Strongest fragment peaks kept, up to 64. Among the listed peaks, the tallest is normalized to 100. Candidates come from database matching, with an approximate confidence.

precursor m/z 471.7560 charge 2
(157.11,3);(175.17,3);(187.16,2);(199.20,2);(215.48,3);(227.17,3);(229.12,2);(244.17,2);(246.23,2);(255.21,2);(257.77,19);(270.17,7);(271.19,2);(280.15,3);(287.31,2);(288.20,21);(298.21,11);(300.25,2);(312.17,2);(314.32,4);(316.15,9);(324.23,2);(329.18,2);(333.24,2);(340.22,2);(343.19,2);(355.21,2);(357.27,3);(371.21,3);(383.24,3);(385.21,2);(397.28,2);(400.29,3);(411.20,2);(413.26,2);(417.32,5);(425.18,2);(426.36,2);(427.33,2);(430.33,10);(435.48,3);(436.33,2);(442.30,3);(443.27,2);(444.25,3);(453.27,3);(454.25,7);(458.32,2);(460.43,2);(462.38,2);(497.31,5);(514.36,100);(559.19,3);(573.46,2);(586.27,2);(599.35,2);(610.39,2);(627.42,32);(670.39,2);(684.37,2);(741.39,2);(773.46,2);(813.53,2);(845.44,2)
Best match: EWLPELR - 0.95
PTMs: none
Monoisotopic mass: 941.4971 Da
Intensity explained: 66%
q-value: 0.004
Peaks accounted for:
| m/z | ion |
|---|---|
| 175.17 | y1 +R |
| 417.32 | y3 +EL |
| 514.36 | y4 +P |
| 257.77 | y4++ |
| 627.42 | y5 +L |
| 314.32 | y5++ |
| 813.53 | y6 +W |
| 316.15 | b2 +EW |
| 157.11 | y1-H2O |
| 270.17 | y2-H2O |
| 400.29 | y3-NH3 |
| 497.31 | y4-NH3 |
| 610.39 | y5-NH3 |
| 298.21 | b2-H2O |
| 411.20 | b3-H2O |
| 288.20 | y2 or a2 |

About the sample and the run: enzyme=trypsin. The measurements were made on Orbitrap Fusion Lumos. Fragments were measured at unit resolution, so match them within 0.5 m/z.